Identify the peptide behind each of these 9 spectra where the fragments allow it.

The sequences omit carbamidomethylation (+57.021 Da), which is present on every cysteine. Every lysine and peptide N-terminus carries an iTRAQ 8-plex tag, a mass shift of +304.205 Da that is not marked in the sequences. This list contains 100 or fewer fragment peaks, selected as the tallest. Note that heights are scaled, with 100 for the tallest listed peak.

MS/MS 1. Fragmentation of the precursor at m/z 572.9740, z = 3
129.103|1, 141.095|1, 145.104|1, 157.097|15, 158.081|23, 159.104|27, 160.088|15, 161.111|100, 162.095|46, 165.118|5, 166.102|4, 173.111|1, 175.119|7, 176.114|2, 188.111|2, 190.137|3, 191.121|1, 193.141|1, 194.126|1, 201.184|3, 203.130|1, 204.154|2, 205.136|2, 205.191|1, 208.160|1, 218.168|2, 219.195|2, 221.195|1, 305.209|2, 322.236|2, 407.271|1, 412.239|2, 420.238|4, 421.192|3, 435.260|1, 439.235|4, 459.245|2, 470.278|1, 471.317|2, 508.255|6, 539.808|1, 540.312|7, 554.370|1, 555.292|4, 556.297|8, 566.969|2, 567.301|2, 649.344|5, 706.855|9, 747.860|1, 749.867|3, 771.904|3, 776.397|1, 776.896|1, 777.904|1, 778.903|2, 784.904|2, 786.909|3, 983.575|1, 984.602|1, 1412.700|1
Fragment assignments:
- 175.12: y1 +R
- 435.26: y4^2+ +KFD
- 649.34: y8^2+
- 420.24: b1 +D
- 771.90: b8^2+
- 566.97: p-H2O^3+
- 567.30: p-NH3^3+
Best candidate: DGNQEKFDR (prob. 25%)

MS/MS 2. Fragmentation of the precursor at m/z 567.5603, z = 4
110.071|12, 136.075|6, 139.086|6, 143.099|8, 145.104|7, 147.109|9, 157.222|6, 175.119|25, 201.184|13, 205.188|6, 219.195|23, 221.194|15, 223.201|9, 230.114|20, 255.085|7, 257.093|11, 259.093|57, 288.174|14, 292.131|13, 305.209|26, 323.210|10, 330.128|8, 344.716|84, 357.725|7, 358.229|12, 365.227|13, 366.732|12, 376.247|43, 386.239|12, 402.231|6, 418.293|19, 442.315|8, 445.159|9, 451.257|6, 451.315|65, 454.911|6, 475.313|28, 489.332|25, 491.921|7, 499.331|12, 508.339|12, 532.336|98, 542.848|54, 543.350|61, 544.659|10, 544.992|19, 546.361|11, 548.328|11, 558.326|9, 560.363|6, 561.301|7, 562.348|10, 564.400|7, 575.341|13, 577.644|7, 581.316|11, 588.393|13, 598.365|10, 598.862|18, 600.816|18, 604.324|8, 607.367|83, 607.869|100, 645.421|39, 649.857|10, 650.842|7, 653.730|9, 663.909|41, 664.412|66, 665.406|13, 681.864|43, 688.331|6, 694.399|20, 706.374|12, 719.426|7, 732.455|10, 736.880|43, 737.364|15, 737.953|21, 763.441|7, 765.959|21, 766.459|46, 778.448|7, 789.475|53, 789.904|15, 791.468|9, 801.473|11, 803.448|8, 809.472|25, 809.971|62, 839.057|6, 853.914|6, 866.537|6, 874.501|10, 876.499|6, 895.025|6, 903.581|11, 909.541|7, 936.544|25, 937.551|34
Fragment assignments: no assignments
Best candidate: no reliable match

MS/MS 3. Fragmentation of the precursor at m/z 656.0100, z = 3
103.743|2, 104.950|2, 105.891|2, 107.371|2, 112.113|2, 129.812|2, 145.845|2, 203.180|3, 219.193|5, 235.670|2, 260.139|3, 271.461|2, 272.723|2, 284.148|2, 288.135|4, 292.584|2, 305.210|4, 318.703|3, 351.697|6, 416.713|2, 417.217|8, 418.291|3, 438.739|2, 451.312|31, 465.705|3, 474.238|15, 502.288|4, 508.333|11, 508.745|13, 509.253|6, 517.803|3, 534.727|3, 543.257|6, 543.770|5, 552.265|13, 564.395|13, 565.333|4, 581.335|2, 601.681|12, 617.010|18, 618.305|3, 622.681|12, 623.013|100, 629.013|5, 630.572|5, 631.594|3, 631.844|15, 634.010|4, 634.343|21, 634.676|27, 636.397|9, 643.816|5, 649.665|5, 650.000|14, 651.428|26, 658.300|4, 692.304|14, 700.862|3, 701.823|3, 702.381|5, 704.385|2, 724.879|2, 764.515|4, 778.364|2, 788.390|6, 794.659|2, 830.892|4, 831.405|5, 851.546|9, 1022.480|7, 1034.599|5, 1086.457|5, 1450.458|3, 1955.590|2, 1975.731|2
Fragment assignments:
- 451.31: y1 +K
- 564.40: y2 +L
- 651.43: y3 +S
- 764.52: y4 +L
- 851.55: y5 +S
- 700.86: y9^2+
- 418.29: b1 +L
- 565.33: b2 +M[+15.9949]
- 702.38: b3 +H
- 351.70: b3^2+
- 417.22: b4^2+ +M
- 474.24: b5^2+ +N
- 1034.60: y7-H3PO4
- 517.80: y7-H3PO4^2+
- 508.75: b6-H3PO4^2+
- 552.27: b7-H3PO4^2+
- 692.30: b9-H2O^2+
- 623.01: p-H3PO4^3+
- 634.34: p-CH4SO^3+
- 649.67: p-H2O^3+
- 650.00: p-NH3^3+
- 305.21: whole tag
- 634.68: p-CH4SO^3+ 13C
Best candidate: LM[+15.9949]HMNS[+79.9663]SLSLK selected as M+1 (prob. 98%)

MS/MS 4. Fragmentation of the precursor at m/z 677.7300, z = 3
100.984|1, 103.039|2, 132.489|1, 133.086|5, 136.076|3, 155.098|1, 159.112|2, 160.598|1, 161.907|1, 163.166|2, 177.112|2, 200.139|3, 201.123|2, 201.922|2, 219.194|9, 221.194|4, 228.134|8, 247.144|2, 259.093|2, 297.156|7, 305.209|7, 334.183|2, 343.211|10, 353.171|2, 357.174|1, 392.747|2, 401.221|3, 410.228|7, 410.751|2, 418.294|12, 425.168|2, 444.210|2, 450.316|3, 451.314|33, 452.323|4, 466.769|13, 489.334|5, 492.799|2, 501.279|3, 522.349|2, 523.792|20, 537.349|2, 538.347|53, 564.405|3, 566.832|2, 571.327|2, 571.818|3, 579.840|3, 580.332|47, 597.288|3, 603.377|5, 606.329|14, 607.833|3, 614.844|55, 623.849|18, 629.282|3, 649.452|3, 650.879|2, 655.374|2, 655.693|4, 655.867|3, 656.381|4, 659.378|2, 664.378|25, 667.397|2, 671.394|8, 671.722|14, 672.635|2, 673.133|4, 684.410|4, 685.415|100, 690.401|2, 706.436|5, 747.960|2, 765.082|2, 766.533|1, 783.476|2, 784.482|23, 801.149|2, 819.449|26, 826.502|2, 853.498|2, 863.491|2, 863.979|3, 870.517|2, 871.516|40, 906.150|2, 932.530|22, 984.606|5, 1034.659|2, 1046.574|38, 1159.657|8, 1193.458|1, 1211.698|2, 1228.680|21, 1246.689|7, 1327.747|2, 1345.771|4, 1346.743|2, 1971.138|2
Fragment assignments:
- 451.31: y1 +K
- 538.35: y2 +S
- 685.42: y3 +F
- 343.21: y3^2+
- 784.48: y4 +V
- 392.75: y4^2+
- 871.52: y5 +S
- 984.61: y6 +L
- 492.80: y6^2+
- 418.29: b1 +I
- 489.33: b2 +A
- 603.38: b3 +N
- 690.40: b4 +S
- 819.45: b5 +E
- 932.53: b6 +L
- 1046.57: b7 +N
- 1159.66: b8 +L
- 1246.69: b9 +S
- 1345.77: b10 +V
- 667.40: y3-H2O
- 853.50: y5-H2O
- 1228.68: b9-H2O
- 1327.75: b10-H2O
- 671.39: p-H2O^3+
- 671.72: p-NH3^3+
- 200.14: LN-CO internal
- 201.12: LS internal
- 228.13: LN internal
- 247.14: VF internal
- 357.17: ELN internal
- 444.21: NSEL internal
- 305.21: whole tag
Best candidate: IANSELNLSVFSK selected as M+1 (prob. 90%)

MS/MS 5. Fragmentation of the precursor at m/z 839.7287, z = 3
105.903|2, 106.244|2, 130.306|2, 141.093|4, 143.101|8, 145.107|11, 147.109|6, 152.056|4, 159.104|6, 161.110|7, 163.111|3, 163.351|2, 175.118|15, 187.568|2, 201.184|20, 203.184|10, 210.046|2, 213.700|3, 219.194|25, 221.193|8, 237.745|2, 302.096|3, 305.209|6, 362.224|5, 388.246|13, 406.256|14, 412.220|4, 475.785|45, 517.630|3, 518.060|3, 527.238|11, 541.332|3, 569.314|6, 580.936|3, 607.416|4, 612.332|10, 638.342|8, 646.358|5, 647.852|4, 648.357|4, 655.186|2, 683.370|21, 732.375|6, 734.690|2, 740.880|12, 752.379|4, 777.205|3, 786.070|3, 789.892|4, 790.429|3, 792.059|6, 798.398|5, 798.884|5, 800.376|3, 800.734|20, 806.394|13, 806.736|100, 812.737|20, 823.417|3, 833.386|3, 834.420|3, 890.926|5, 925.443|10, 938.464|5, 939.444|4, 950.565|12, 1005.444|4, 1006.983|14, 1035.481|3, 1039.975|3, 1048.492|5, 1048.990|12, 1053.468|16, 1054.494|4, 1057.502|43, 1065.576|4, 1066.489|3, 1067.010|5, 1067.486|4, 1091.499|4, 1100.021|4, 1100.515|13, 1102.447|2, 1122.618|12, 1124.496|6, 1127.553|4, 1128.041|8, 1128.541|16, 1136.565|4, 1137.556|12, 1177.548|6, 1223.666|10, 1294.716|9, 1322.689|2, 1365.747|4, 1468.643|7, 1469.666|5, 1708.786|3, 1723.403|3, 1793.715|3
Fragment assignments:
- 175.12: y1 +R
- 607.42: y2 +K
- 950.57: y5 +SQQ
- 475.79: y5^2+
- 1065.58: y6 +D
- 1122.62: y7 +G
- 1223.67: y8 +T
- 612.33: y8^2+
- 1294.72: y9 +A
- 647.85: y9^2+
- 1365.75: y10 +A
- 683.37: y10^2+
- 740.88: y11^2+ +D
- 798.40: y12^2+ +D
- 890.93: y14^2+ +NA
- 406.26: b1 +T
- 569.31: b2 +Y
- 732.38: y11-NH3^2+
- 789.89: y12-NH3^2+
- 925.44: y15-H3PO4^2+
- 1006.98: y16-H3PO4^2+
- 638.34: b3-H3PO4
- 752.38: b4-H3PO4
- 823.42: b5-H3PO4
- 938.46: b6-H3PO4
- 1053.47: b7-H3PO4
- 1124.50: b8-H3PO4
- 1468.64: b12-H3PO4
- 541.33: a2
- 806.74: p-H3PO4^3+
- 833.39: p-H2O^3+
- 302.10: ADD internal
- 305.21: whole tag
- 648.36: y9^2+ 13C
Best candidate: TYS[+79.9663]NADDAATGDSQQKR selected as M+1 (prob. 99%)

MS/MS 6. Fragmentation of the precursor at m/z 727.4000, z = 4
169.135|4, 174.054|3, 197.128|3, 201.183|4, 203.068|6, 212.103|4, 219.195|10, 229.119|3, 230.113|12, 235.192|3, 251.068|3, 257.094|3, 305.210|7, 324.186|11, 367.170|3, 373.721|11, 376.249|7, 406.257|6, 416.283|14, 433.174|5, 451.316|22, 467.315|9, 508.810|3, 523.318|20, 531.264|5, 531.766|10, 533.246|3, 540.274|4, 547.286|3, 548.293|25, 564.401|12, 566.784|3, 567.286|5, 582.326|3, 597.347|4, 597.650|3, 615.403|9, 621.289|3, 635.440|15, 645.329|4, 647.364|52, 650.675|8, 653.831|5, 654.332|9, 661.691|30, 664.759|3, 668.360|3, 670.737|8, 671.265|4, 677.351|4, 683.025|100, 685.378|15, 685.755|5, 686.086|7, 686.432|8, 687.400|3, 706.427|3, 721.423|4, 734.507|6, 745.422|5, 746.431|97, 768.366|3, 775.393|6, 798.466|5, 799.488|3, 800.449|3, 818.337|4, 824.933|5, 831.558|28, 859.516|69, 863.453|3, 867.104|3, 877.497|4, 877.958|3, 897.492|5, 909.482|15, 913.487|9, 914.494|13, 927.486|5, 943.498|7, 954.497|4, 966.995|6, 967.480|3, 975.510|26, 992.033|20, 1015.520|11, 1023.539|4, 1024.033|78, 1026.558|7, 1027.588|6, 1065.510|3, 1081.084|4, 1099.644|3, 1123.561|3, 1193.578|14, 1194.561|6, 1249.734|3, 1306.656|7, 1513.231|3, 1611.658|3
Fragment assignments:
- 230.11: y2 +PN
- 367.17: y3 +H
- 547.29: y6^2+ +FM[+15.9949]K
- 654.33: y8^2+ +VD
- 775.39: y10^2+ +EL
- 824.93: y11^2+ +V
- 975.51: y14^2+ +PGF
- 650.68: y14^3+
- 1024.03: y15^2+ +P
- 683.03: y15^3+
- 548.29: b3 +GAD
- 647.36: b4 +V
- 746.43: b5 +V
- 859.52: b6 +L
- 212.10: y2-H2O
- 645.33: y8-H2O^2+
- 967.00: y14-NH3^2+
- 992.03: y15-CH4SO^2+
- 1015.52: y15-NH3^2+
- 229.12: VE internal
- 305.21: whole tag
Best candidate: GADVVLPPGFVELVDFM[+15.9949]KHPN selected as M+1 (prob. 98%)

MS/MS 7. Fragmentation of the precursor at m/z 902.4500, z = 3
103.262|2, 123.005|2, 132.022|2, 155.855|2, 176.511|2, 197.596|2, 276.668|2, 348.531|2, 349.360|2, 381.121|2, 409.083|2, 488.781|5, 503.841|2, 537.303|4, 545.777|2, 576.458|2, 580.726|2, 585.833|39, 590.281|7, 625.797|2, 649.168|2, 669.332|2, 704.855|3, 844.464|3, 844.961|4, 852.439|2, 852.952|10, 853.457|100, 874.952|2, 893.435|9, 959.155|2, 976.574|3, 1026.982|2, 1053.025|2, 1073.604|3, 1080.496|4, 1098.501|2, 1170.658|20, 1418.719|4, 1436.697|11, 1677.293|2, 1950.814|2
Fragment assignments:
- 488.78: y10^2+
- 1073.60: y11 +P
- 537.30: y11^2+
- 1170.66: y12 +P
- 585.83: y12^2+
- 1080.50: b8-H3PO4
- 1436.70: b12-H3PO4
Best candidate: TM[+15.9949]TNDAGS[+79.9663]VASVPPPPVISGGPPR selected as M+1 (prob. 25%); T[+79.9663]M[+15.9949]TNDAGSVASVPPPPVISGGPPR selected as M+1 (prob. 10%); TM[+15.9949]TNDAGSVAS[+79.9663]VPPPPVISGGPPR selected as M+1 (prob. 10%); TM[+15.9949]T[+79.9663]NDAGSVASVPPPPVISGGPPR selected as M+1 (prob. 10%)
The fragments leave the site open.

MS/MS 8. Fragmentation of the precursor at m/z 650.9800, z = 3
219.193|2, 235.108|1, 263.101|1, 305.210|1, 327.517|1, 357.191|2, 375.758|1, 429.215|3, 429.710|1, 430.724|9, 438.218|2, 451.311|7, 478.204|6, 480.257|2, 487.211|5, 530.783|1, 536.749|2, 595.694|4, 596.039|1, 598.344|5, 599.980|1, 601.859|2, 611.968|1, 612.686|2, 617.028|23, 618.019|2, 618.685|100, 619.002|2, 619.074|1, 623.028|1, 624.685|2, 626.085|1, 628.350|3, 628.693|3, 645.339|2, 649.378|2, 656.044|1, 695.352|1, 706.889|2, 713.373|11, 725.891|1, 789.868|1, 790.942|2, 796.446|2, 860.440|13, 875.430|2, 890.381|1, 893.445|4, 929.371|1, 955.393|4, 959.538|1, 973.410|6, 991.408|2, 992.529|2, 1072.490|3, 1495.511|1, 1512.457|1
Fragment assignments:
- 451.31: y1 +K
- 598.34: y2 +M[+15.9949]
- 713.37: y3 +D
- 357.19: y3^2+
- 860.44: y4 +F
- 430.72: y4^2+
- 480.26: y5^2+ +V
- 530.78: y6^2+ +T
- 890.38: b5
- 991.41: b6 +T
- 649.38: y3-CH4SO
- 695.35: y3-H2O
- 796.45: y4-CH4SO
- 893.45: b6-H3PO4
- 973.41: b6-H2O
- 1072.49: b7-H2O
- 305.21: whole tag
Best candidate: TTS[+79.9663]DTTVFDM[+15.9949]K selected as M+1 (prob. 45%); TT[+79.9663]SDTTVFDM[+15.9949]K selected as M+1 (prob. 15%); T[+79.9663]TSDTTVFDM[+15.9949]K selected as M+1 (prob. 10%); TTSDT[+79.9663]TVFDM[+15.9949]K selected as M+1 (prob. 5%)
The fragments leave the site open.

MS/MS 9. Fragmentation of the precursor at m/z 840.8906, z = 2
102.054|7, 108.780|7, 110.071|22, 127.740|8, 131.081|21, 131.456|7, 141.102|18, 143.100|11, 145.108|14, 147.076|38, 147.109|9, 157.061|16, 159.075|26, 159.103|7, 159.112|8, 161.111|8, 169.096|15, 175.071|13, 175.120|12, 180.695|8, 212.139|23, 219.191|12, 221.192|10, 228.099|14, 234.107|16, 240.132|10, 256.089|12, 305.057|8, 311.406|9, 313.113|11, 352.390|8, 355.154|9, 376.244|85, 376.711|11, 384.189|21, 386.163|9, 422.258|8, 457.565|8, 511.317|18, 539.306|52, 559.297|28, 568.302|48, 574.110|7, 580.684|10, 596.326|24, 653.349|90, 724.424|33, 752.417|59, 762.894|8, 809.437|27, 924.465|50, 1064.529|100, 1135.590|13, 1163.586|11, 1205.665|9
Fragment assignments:
- 147.08: y2 +AG
- 234.11: y3 +S
- 376.24: b1 +A
- 539.31: b2 +Y
- 596.33: b3 +G
- 653.35: b4 +G
- 752.42: b5 +V
- 809.44: b6 +G
- 924.47: b7 +D
- 1064.53: b9-H3PO4
- 1163.59: b10-H3PO4
- 511.32: a2
- 724.42: a5
- 131.08: SA-CO internal
- 157.06: SS-H2O internal
- 159.08: SA internal
- 175.07: SS internal
Best candidate: AYGGVGDAS[+79.9663]VVSSAG (prob. 95%)

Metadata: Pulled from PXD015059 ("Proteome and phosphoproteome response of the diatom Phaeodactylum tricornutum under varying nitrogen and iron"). The sample comes from Phaeodactylum tricornutum. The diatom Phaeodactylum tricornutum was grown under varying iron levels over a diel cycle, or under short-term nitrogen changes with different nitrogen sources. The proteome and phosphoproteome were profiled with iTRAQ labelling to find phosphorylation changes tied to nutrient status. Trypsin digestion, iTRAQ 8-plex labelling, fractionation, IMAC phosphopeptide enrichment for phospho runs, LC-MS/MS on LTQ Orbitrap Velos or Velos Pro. Proteins were digested with trypsin. Measurements were performed with LTQ Orbitrap Velos as the instrument.